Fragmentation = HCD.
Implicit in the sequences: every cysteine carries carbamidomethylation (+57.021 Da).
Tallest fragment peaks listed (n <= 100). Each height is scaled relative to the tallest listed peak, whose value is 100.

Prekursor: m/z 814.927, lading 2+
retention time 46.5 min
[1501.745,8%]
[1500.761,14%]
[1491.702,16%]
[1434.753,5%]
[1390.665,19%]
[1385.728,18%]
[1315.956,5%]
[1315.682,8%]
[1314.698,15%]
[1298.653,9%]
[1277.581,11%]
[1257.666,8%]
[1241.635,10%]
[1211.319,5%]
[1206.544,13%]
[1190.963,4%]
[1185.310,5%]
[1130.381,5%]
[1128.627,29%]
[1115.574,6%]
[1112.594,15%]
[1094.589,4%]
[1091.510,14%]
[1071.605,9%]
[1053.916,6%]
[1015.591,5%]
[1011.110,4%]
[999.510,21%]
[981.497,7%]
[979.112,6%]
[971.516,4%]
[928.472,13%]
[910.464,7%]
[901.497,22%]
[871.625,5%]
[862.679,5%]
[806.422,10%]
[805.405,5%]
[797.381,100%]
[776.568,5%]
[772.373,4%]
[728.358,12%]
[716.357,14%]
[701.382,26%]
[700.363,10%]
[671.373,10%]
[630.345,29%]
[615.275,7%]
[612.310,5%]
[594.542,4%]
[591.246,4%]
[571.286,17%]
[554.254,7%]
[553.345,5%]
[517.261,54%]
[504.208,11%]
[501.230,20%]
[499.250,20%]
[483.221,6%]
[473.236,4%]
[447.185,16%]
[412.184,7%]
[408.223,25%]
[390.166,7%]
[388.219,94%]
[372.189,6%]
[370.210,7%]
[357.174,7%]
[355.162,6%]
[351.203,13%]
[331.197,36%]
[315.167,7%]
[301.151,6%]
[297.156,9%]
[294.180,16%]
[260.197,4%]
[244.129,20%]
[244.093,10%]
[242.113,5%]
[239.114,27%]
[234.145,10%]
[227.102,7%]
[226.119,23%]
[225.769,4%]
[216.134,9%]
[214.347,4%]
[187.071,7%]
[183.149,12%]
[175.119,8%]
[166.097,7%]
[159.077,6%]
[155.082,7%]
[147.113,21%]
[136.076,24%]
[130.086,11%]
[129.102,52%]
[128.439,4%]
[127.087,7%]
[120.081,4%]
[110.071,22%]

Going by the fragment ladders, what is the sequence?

In neutral form, the 2+ precursor at m/z 814.927 has a mass of 1627.839 Da.

Reading the y ions from the C-terminus, with water plus a proton (19.018) as the start:
y1 147.113: +128.095 = K
y2 234.145: +87.032 = S
y3 331.197: +97.052 = P
y4 388.219: +57.022 = G
y5 517.261: +129.042 = E
y6 630.345: +113.084 = L/I
y7 701.382: +71.037 = A
y9 901.497: +200.115 = a gap that may be L/I + S, or T + V (this step gives no order)
y11 1071.605: +170.108 = a gap that may be A + V, or G + L/I (this step gives no order)
y12 1128.627: +57.022 = G
y13 1257.666: +129.039 = E
y14 1314.698: +57.032 = G
y15 1385.728: +71.030 = A
y16 1500.761: +115.033 = D
Last y ion to whole peptide (MH+): 128.09 = K

b ladder, read from the N-terminal end, beginning with a proton (1.007):
b2 244.129: +243.122 = a gap that may be D + K, or R + S (this step gives no order)
b3 315.167: +71.038 = A
b4 372.189: +57.022 = G
b5 501.230: +129.041 = E
b(n) 615.275: +114.045 = perhaps N, or G + G
b(n) 728.358: +113.083 = L/I
b(n) 928.472: +200.114 = a gap that may be L/I + S, or T + V (this step gives no order)
b(n) 999.510: +71.038 = A
b(n) 1112.594: +113.084 = L/I
b(n) 1241.635: +129.041 = E
b(n) 1298.653: +57.018 = G
Beyond the last b ion, up to the whole peptide (MH+, less water): 312.18 = perhaps R + R

Given the precursor mass, the b ion at 615.275 and the y ion at 1071.605 break bonds that are 57.03 apart: G

Partial sequence: KDAGEGGL[gap 200.114]ALEGPSK. Read L as L or I.

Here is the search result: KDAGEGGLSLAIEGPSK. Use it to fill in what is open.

200.114 Da is SL, whose residues add up to 200.116.
Its calculated mass is 1627.842 Da, and the precursor gives 1627.839.

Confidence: confident, 99%
Marked peaks:
ion	m/z
internal GP-CO	127.087
y1-H2O	129.102
y1-NH3	130.086
y1	147.113
internal GP	155.082
internal DA-CO	159.077
internal DA	187.071
a2	216.134
b2-H2O	226.119
b2-NH3	227.102
y2	234.145
internal GPS	242.113
internal DAG	244.093
b2	244.129
b3-H2O	297.156
b3	315.167
y3	331.197
b4-NH3	355.162
internal EGGL	357.174
y4-H2O	370.210
b4	372.189
y4	388.219
a5	473.236
b5-H2O	483.221
y5-H2O	499.250
b5	501.230
y5	517.261
b7	615.275
y6	630.345
a8	700.363
y7	701.382
b8	728.358
b9-H2O	797.381
prec-NH3(2+)	806.422
y9	901.497
b10-H2O	910.464
b10	928.472
a11	971.516
b11-H2O	981.497
b11	999.510
y11	1071.605
b12-H2O	1094.589
b12	1112.594
y12	1128.627
b13	1241.635
y13	1257.666
b14	1298.653
y14	1314.698
y15	1385.728
y16	1500.761